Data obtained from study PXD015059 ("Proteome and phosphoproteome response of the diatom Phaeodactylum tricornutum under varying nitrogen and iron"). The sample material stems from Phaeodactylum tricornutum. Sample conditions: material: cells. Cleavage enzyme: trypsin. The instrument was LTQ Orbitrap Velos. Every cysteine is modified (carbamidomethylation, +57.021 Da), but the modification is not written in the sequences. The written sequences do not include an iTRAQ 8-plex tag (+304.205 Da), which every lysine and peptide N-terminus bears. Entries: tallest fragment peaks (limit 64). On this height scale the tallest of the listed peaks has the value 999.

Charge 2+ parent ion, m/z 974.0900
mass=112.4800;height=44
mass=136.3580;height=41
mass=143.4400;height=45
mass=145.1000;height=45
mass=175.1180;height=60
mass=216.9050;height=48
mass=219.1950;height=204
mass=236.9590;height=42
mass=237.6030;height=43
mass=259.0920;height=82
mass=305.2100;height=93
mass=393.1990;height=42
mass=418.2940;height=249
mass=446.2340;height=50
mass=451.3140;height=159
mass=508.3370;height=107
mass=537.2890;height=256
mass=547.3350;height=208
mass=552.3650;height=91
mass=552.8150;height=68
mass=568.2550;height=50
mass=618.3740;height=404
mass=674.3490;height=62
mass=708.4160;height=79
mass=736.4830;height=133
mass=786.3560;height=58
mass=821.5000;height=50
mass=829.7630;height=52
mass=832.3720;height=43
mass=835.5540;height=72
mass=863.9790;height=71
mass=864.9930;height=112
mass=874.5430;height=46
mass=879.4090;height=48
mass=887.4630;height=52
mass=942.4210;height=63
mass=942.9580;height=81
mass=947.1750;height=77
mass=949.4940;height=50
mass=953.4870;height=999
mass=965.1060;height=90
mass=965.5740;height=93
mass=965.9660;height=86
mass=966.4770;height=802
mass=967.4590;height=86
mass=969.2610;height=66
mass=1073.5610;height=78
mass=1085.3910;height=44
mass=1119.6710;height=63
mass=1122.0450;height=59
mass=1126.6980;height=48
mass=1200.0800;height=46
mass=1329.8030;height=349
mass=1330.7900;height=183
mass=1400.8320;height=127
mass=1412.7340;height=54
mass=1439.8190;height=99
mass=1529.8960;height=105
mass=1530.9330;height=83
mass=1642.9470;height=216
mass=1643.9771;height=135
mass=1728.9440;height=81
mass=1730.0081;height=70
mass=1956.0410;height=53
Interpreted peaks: [(451.31, "y_1"), (508.34, "y_2"), (708.42, "y_4"), (821.50, "y_5"), (1119.67, "y_8"), (1329.80, "y_10"), (1400.83, "y_11"), (1529.90, "y_12"), (418.29, "b_1"), (547.34, "b_2"), (618.37, "b_3"), (1439.82, "b_11"), (874.54, "y_6-H2O"), (965.57, "parent-NH3^2+"), (305.21, "intact tag")]
Putative peptide: LEAPIVQALAEGK
Posterior probability: 99%
Also possible: none found
Mods: only the fixed ones | Formula: C74[13C]14H151N21[15N]2O25 | Calculated monoisotopic mass: 1946.1662 Da | Precursor mass error: -0.4 ppm | Cleavages seen: 8 of 12 | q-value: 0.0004 | From protein: Heat shock protein Hsp70 (HSP70F, B7GE61) | Species: Phaeodactylum tricornutum | Neutral mass: 1946.165 Da